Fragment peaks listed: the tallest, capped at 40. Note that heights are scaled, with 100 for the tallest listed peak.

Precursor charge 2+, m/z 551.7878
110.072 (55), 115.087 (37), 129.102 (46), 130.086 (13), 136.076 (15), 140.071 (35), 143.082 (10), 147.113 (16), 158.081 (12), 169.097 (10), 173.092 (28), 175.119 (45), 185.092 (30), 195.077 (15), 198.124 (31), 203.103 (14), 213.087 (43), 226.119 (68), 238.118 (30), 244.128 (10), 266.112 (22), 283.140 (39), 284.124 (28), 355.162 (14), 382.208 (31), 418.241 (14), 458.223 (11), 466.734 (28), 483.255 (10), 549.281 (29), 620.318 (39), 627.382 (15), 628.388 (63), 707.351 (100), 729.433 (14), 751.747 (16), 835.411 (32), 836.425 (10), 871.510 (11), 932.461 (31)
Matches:
1) VAPQSAMAATR (99%)
PTMs: none
Molecular formula: C45H79N15O15S
Calculated monoisotopic mass: 1101.5601 Da
Error: +0.9 ppm
Backbone bonds with an ion: 7 of 10
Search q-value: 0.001
Peak annotations:
  175.119 y1
  418.241 y4
  549.281 y5
  620.318 y6
  707.351 y7
  835.411 y8
  932.461 y9
  466.734 y9²⁺
  483.255 b5
  458.223 y9-NH3²⁺
  226.119 int(AAT-H2O)
  244.128 int(AAT)

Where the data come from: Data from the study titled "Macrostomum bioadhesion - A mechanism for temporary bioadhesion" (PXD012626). The sample was sourced from Macrostomum lignano. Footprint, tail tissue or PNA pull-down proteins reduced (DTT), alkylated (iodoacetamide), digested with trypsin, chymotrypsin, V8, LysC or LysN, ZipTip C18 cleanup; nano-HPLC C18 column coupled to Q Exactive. Experimental condition: strain: DV1; material: tail tissue; extract: deglycosylated. Digestion enzyme: trypsin. Fragment spectra were generated by HCD and measured on Q Exactive.